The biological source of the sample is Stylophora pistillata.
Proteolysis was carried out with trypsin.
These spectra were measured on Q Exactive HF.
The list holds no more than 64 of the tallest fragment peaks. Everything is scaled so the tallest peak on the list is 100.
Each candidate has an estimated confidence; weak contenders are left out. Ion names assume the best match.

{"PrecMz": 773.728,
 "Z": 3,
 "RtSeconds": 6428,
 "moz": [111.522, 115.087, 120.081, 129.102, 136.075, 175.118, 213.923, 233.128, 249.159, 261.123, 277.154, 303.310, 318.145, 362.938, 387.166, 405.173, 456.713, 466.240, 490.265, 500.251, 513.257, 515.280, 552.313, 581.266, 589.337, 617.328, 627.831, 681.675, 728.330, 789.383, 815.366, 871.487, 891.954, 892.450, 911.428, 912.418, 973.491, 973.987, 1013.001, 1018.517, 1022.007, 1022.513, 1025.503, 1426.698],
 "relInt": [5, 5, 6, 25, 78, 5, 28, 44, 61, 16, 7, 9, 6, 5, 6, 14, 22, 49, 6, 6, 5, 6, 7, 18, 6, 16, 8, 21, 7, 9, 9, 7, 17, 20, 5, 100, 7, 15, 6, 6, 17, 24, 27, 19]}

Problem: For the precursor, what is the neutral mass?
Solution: 2318.162 Da. Working: subtract the proton mass 1.00728 from the m/z, then multiply by 3.

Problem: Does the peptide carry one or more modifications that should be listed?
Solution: Yes. Modification entry: deamidation on N17.

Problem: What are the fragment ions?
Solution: 120.081: immonium F, 136.075: immonium Y, 175.118: y1, 233.128: internal YP-CO, 249.159: a2, 261.123: internal YP, 277.154: b2, 318.145: internal PYG, 405.173: internal PYGS, 456.713: y7++, 466.240: y3, 513.257: y8++, 581.266: y4, 617.328: internal PYGSLV, 627.831: y10++, 681.675: y18+++, 728.330: y5, 815.366: y6, 891.954: y16++, 892.450: y16++ 13C, 912.418: y7, 973.491: y17++, 973.987: y17++ 13C, 1013.001: y18-H2O++, 1022.007: y18++, 1022.513: y18++ 13C, 1025.503: y8, 1426.698: y12

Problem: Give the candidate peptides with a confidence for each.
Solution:
1. LYPYGSLVGDTKLPSFN[Deamidated]QYR | fairly confident, 95%